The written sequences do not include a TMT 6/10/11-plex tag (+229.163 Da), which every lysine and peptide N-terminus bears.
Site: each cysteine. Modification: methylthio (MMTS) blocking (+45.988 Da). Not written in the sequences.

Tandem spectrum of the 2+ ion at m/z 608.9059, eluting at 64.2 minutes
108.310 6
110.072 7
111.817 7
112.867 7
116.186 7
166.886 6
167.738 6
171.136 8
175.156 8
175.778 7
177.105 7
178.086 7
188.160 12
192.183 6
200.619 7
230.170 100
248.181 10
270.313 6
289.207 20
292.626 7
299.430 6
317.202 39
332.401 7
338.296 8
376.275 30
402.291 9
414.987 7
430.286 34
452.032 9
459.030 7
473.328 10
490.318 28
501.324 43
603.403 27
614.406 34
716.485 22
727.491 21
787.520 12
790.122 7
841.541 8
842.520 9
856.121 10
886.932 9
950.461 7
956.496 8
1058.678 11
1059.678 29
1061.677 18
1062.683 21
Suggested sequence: SLALLNK
Assignment confidence: 0.99
Next best: none in contention
Explained intensity: 59%; Bond coverage: 6 of 6; Taxon: Oryctolagus cuniculus
Identified fragments:
108.310 6 unassigned
110.072 7 unassigned
111.817 7 unassigned
112.867 7 unassigned
116.186 7 unassigned
166.886 6 unassigned
167.738 6 unassigned
171.136 8 unassigned
175.156 8 unassigned
175.778 7 unassigned
177.105 7 unassigned
178.086 7 unassigned
188.160 12 unassigned
192.183 6 unassigned
200.619 7 unassigned
230.170 100 tag ion
248.181 10 unassigned
270.313 6 unassigned
289.207 20 a1
292.626 7 unassigned
299.430 6 unassigned
317.202 39 b1
332.401 7 unassigned
338.296 8 unassigned
376.275 30 y1
402.291 9 a2
414.987 7 unassigned
430.286 34 b2
452.032 9 unassigned
459.030 7 unassigned
473.328 10 a3
490.318 28 y2
501.324 43 b3
603.403 27 y3
614.406 34 b4
716.485 22 y4
727.491 21 b5
787.520 12 y5
790.122 7 unassigned
841.541 8 b6
842.520 9 unassigned
856.121 10 unassigned
886.932 9 unassigned
950.461 7 unassigned
956.496 8 unassigned
1058.678 11 unassigned
1059.678 29 unassigned
1061.677 18 unassigned
1062.683 21 unassigned

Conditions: Species sampled: Oryctolagus cuniculus. The study tests whether microflow LC-MS/MS can replace nanoflow LC-MS/MS for deep TMT-based proteomics, applied to rabbit left ventricular myocardium from severe daunorubicin-induced cardiomyopathy. Three daunorubicin-treated and three saline control rabbits were TMT-labelled, pooled, and analysed after 1D or 2D (high-pH fractionation) separation. Experimental condition: strain: New Zealand White; material: left ventricular myocardium; tmt channels: daunorubicin-treated and saline control, 3 animals each. Digest: trypsin. Spectra were recorded on Q Exactive using HCD fragmentation.